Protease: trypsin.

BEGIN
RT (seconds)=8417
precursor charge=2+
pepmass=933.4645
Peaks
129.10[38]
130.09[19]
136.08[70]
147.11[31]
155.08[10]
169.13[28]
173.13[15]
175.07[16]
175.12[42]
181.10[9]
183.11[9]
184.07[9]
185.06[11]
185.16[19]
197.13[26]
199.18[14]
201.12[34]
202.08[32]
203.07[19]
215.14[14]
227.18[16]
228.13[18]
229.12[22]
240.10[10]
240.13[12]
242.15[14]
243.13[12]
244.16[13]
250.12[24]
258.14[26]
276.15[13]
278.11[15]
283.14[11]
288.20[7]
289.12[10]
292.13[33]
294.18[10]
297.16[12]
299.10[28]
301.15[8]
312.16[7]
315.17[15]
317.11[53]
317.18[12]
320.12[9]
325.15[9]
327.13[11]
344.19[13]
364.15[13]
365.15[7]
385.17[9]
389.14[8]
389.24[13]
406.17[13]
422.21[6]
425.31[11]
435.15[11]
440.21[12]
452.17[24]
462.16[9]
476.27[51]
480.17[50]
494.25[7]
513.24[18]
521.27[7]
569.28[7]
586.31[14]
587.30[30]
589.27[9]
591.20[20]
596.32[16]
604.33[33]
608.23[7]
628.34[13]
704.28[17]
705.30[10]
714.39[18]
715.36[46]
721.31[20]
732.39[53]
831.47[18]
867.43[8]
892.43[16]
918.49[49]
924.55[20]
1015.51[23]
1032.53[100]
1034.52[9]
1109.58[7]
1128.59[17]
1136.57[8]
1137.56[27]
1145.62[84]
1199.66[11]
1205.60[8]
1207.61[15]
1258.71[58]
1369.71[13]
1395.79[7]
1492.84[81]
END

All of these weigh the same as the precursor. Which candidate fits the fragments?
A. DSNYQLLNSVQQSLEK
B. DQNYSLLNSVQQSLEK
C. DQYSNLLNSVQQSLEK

A = DSNYQLLNSVQQSLEK.

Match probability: 0.99
Peak assignments: y1-18 (129.10), y1-17 (130.09), imm(Y) (136.08), y1 (147.11), int(SL-28) (173.13), a2 (175.07), int(SL-18) (183.11), int(SN-18) (184.07), b2-18 (185.06), int(LL-28) (199.18), int(SL) (201.12), int(SN) (202.08), b2 (203.07), int(LE-28) (215.14), int(LL) (227.18), int(LN) (228.13), int(QL) (242.15), int(LE) (243.13), int(NY-28) (250.12), y2-18 (258.14), y2 (276.15), int(NY) (278.11), int(NSV-18) (283.14), a3 (289.12), int(YQ) (292.13), int(LNS-18) (297.16), b3-18 (299.10), int(NSV) (301.15), int(LNS) (315.17), b3 (317.11), int(SNY) (365.15), y3 (389.24), int(NYQ) (406.17), a4 (452.17), b4-18 (462.16), y4 (476.27), b4 (480.17), y5-18 (586.31), y5-17 (587.30), b5-17 (591.20), y5 (604.33), b5 (608.23), b6-17 (704.28), y6-18 (714.39), y6-17 (715.36), b6 (721.31), y6 (732.39), y7 (831.47), y15-17(2+) (867.43), y8 (918.49), y9-17 (1015.51), y9 (1032.53), y10-17 (1128.59), y10 (1145.62), y11 (1258.71), y12-17 (1369.71)